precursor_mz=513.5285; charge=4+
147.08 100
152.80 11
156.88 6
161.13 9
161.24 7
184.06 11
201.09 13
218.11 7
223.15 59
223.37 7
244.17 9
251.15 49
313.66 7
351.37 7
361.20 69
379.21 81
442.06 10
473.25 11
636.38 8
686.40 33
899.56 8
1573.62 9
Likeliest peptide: HIQPPLLDKKDNSYALAQ (90%)
Mods: none; Molecular formula: C92H147N25O28; Theoretical neutral mass: 2050.0847 Da; Precursor error: +0.1 ppm; Backbone bonds with an ion: 5 of 17; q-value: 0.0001; Protein: Putative Mg-chelatase subunit (NVIE_008220, A0A060HIB4); Location: 543-560; Protein's organism: Nitrososphaera viennensis; Residues the ladder does not order: H1-I2, P4-L6, L7-L16
Peak identities:
- 147.08: y1
- 218.11: y2
- 251.15: b2
- 379.21: b3
- 686.40: b6
- 201.09: y2-17
- 361.20: b3-18
- 223.15: a2

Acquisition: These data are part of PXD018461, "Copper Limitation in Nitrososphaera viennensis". The sample originates from Nitrososphaera viennensis EN76. Recorded for this sample: strain: EN76; material: cells; treatment: copper limitation (TETA chelator); time: 13 days; extract: TRIzol protein extract. Enzymatic digestion was performed using trypsin. Measured on Q Exactive Plus. The software merged each recognised isotope cluster into one peak at charge 1.